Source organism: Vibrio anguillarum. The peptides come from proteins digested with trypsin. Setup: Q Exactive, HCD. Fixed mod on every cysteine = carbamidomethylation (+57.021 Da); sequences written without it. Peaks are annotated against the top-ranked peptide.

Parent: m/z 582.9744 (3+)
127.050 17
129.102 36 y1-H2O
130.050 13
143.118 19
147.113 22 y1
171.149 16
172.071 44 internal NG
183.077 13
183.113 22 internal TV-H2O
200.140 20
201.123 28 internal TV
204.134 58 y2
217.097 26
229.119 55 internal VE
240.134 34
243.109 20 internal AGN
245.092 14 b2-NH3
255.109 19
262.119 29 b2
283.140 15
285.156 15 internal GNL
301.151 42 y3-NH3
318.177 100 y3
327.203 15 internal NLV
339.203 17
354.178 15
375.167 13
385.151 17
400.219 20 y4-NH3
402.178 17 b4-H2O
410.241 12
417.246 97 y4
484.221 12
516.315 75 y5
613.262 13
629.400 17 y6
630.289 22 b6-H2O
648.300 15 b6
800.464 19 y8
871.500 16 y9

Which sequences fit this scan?
- FNGTVEVEAGNLVVNGK (99%)

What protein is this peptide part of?
Glyceraldehyde-3-phosphate dehydrogenase (gap, A0ABR9Z431), residues 54 to 70; the same sequence is also encoded elsewhere (other genes: 1).

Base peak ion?
The signal at m/z 318.177 corresponds to y3, namely the last 3 residues (NGK), charge 1+.